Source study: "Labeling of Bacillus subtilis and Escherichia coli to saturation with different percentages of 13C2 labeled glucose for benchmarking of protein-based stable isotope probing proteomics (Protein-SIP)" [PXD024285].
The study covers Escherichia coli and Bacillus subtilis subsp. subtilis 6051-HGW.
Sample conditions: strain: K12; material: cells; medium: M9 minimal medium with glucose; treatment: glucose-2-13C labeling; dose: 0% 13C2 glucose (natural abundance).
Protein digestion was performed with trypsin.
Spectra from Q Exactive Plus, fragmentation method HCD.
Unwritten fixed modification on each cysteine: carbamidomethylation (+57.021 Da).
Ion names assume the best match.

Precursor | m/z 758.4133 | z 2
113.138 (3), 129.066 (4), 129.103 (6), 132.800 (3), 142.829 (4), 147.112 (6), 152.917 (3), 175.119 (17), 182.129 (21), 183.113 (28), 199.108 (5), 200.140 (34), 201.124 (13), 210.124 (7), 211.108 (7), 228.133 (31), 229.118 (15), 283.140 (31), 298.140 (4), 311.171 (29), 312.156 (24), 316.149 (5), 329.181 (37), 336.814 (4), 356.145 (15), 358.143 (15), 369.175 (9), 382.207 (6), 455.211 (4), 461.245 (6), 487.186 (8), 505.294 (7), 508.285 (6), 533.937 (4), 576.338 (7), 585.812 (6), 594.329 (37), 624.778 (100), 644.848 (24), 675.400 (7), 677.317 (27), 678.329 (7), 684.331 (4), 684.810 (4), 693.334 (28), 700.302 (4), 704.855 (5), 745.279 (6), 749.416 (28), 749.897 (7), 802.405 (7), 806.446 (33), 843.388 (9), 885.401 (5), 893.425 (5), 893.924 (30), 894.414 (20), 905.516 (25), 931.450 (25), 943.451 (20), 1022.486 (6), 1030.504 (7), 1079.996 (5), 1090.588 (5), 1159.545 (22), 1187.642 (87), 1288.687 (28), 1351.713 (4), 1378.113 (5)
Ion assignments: 147.112: y_1, 505.294: y_5, 576.338: y_6, 675.400: y_7, 806.446: y_8, 905.516: y_9, 1090.588: y_11, 1187.642: y_12, 594.329: y_12(2+), 1288.687: y_13, 644.848: y_13(2+), 228.133: b_2, 329.181: b_3, 129.103: y_1-H2O, 201.124: y_2-NH3, 508.285: y_10-H2O(2+), 585.812: y_12-NH3(2+), 210.124: b_2-H2O, 211.108: b_2-NH3, 311.171: b_3-H2O, 312.156: b_3-NH3, 1351.713: b_14-H2O, 200.140: a_2, 749.897: precursor-NH3(2+), 199.108: internal TP, 283.140: internal PGQ, 382.207: internal PGQV
Leading candidate: QVTPGQVMVASTVAK
ID confidence: 0.99
PTMs: none
Molecular formula: C65H114N18O21S
Monoisotopic mass: 1514.8127 Da
Mass error: -0.4 ppm
Share of listed intensity explained: 48%
Bonds covered: 9 of 14
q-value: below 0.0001
Protein: Enterobactin synthase component F (entF, Q8XBV9)
Observed mass: 1514.812 Da
Residues whose order the peaks leave open: Q1-V2, G5-Q6, S11-A14
Probable co-eluting peptide: MPEEVEELEQQR, charge 2, m/z 758.85; its peaks: 175.119: y_1, 358.143: b_3, 487.186: b_4, 802.405: y_6, 931.450: y_7